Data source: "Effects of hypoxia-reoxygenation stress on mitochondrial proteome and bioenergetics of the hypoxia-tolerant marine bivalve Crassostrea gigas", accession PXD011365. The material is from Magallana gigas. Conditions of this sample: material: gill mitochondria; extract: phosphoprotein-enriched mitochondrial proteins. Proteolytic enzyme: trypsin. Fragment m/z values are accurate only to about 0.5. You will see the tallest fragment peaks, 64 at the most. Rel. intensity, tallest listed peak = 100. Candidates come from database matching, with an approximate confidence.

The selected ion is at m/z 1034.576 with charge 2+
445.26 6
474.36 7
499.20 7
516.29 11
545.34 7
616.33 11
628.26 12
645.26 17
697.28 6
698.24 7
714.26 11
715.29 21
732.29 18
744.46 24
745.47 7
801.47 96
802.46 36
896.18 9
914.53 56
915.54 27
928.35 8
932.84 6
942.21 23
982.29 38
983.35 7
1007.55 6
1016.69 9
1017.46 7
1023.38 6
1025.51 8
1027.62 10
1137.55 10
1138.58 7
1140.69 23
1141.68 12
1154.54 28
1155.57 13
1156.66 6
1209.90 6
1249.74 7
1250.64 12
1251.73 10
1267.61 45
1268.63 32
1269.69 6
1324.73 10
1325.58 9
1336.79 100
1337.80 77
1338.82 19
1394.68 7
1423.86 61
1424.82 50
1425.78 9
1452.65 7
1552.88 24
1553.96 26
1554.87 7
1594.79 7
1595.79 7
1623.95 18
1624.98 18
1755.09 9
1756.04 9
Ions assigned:
y4: 474.36
y5 +A: 545.34
y6 +A: 616.33
y8 +GA: 744.46
y9 +G: 801.47
y10 +I: 914.53
y11 +L: 1027.62
y12 +L: 1140.69
y14 +PV: 1336.79
y15 +S: 1423.86
y16 +E: 1552.88
y17 +A: 1623.95
y18 +M: 1755.09
y19(2+) +Q: 942.21
b4: 445.26
b5 +A: 516.29
b6 +E: 645.26
b7 +S: 732.29
b9 +PV: 928.35
b11 +LL: 1154.54
b12 +I: 1267.61
b13 +G: 1324.73
b15 +GA: 1452.65
b17 +AA: 1594.79
b5-NH3: 499.20
b6-NH3: 628.26
b7-H2O: 714.26
b7-NH3: 715.29
b10-H2O: 1023.38
b11-NH3: 1137.55
b12-H2O: 1249.74
b12-NH3: 1250.64
precursor-H2O(2+): 1025.51
y8 isotope: 745.47
y9 isotope: 802.46
y10 isotope: 915.54
b11-NH3 isotope: 1138.58
y12 isotope: 1141.68
b11 isotope: 1155.57
b12-NH3 isotope: 1251.73
b12 isotope: 1268.63
b13 isotope: 1325.58
y14 isotope: 1337.80
y15 isotope: 1424.82
y16 isotope: 1553.96
b17 isotope: 1595.79
y17 isotope: 1624.98
y18 isotope: 1756.04
Rank 1: NAQMAESPVLLIGGAAATLLK
Est. probability: 0.99
Alternative assignments: none in contention
Mods: none; Molecular formula: C91H158N24O28S; Monoisotopic mass: 2067.1398 Da; Cleavages seen: 14 of 20; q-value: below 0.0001